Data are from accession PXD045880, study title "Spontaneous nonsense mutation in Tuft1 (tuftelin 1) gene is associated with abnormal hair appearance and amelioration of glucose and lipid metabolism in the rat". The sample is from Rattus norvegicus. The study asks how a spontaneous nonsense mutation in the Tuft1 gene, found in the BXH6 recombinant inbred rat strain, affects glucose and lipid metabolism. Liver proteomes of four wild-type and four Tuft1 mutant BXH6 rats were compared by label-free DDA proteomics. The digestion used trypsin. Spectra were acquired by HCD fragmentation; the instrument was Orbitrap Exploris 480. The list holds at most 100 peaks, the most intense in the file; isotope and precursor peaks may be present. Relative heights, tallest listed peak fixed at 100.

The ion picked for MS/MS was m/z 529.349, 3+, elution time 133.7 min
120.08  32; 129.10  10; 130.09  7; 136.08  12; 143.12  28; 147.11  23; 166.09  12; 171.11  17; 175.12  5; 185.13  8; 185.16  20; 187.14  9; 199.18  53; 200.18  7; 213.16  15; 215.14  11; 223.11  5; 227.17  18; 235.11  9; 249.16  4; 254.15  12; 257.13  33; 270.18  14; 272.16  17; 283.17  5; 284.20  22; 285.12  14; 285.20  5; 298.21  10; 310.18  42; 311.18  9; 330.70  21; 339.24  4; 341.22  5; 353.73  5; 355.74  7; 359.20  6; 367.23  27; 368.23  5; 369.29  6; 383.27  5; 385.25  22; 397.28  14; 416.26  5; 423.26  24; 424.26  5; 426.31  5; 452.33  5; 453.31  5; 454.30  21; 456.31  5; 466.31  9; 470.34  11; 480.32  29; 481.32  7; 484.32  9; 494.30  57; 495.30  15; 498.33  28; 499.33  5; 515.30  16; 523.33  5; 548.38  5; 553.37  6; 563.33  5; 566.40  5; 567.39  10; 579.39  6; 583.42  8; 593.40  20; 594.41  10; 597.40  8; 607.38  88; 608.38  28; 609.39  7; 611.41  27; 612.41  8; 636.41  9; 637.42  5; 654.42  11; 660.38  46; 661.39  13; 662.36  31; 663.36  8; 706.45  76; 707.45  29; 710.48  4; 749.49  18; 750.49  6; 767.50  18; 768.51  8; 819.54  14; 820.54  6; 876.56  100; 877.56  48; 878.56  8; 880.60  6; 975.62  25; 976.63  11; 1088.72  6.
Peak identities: 129.10: y1-H2O | 130.09: y1-NH3 | 136.08: imm. Y | 143.12: int LG-CO | 147.11: y1 | 171.11: int LG | 185.13: int LA | 185.16: int LV-CO | 187.14: int LT-CO | 199.18: a2 | 200.18: a2 iso1 | 213.16: int LV | 215.14: int LT | 227.17: b2 | 254.15: int GLT-H2O | 270.18: int LVG | 272.16: int GLT | 284.20: b3 | 285.20: b3 iso1 | 298.21: int LAL | 310.18: y2 | 311.18: y2 iso1 | 353.73: y6^2+ | 369.29: a4 | 383.27: int LVGL | 385.25: int LGLT | 397.28: b4 | 423.26: y3 | 424.26: y3 iso1 | 470.34: a5 | 480.32: b5-H2O | 481.32: b5-H2O iso1 | 494.30: y4 | 495.30: y4 iso1 | 498.33: b5 | 499.33: b5 iso1 | 583.42: a6 | 593.40: b6-H2O | 594.41: b6-H2O iso1 | 607.38: y5 | 608.38: y5 iso1 | 609.39: y5 iso2 | 611.41: b6 | 612.41: b6 iso1 | 706.45: y6 | 707.45: y6 iso1 | 710.48: b7 | 749.49: b8-H2O | 750.49: b8-H2O iso1 | 767.50: b8 | 819.54: y7 | 820.54: y7 iso1 | 876.56: y8 | 877.56: y8 iso1 | 878.56: y8 iso2 | 880.60: b9 | 975.62: y9 | 976.63: y9 iso1 | 1088.72: y10
Assignment: LLGLTLVGLVLALYK (0.99)
PTMs: none
Formula: C78H136N16O18
Monoisotopic mass: 1585.0219 Da
Bond coverage: 13 of 14
Measured neutral mass: 1585.025 Da